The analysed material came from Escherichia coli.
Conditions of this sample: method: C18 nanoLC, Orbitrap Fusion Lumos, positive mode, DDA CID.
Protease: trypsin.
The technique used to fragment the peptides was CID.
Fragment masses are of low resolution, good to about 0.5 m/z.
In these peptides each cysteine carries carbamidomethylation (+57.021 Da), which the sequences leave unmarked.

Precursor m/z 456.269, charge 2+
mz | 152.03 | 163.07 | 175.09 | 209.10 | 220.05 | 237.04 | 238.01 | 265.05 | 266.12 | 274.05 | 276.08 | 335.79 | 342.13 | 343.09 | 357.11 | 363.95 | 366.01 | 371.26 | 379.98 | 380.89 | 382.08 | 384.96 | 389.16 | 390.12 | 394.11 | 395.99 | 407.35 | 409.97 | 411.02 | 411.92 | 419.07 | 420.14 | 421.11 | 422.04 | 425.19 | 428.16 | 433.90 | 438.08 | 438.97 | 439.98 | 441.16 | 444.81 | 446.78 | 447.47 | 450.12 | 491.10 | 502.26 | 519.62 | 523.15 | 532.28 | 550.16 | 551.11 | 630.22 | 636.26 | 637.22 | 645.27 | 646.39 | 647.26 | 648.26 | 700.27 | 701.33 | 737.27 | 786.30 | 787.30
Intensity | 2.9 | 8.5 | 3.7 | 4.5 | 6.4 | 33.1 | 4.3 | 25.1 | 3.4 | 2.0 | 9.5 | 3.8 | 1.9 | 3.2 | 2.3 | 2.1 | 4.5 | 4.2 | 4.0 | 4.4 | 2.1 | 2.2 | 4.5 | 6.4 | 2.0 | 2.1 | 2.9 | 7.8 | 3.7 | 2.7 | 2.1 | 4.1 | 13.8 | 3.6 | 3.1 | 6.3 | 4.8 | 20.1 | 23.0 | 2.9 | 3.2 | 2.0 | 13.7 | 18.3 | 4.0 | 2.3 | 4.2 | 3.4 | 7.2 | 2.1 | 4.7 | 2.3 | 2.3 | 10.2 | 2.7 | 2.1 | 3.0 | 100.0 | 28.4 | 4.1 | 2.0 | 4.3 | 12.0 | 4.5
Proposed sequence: (-17.03)-QAVQLLTR (99%)
Monoisotopic mass: 910.5236 Da | Matched intensity: 19% | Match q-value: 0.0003 | Protein match: DNA polymerase III subunit delta (holA, P28630) | Location: 300-307 | Residues whose order the peaks leave open: Q1-V3
Peak labels:
y1 +R: 175.09
y2 +T: 276.08
y3 +L: 389.16
y4 +L: 502.26
y5 +Q: 630.22
b5: 523.15
b6 +L: 636.26
b7 +T: 737.27
b3-NH3: 265.05
prec-H2O 2+: 447.47
b6 isotope: 637.22